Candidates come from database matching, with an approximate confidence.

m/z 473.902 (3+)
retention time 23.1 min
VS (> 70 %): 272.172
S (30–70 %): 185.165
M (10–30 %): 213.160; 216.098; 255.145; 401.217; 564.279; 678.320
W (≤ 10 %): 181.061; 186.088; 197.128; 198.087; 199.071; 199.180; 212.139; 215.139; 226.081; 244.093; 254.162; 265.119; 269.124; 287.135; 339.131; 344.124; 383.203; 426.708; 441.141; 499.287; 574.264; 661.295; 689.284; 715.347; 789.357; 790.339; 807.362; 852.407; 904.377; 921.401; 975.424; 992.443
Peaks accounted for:
185.165: a2
186.088: int NA
197.128: int IT-H2O
198.087: int TN-H2O
213.160: b2
215.139: int IT
216.098: int TN
226.081: int NE-H2O
244.093: int NE
254.162: y2-H2O
255.145: y2-NH3
269.124: int TNA-H2O
272.172: y2
287.135: int TNA
383.203: y3-H2O
401.217: y3
499.287: b5
564.279: y4
661.295: y5-NH3
678.320: y5
789.357: y6-H2O
790.339: y6-NH3
807.362: y6
904.377: y7-NH3
921.401: y7
975.424: y8-NH3
992.443: y8
Putative peptide: VITNANENYEPR, 0.99
Formula: C60H94N18O22
Share of listed intensity explained: 87%
Backbone bonds with an ion: 8 of 11
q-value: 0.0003
Precursor neutral mass: 1418.684 Da

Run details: Enzyme: trypsin. Note that the data were acquired on Q Exactive with HCD fragmentation.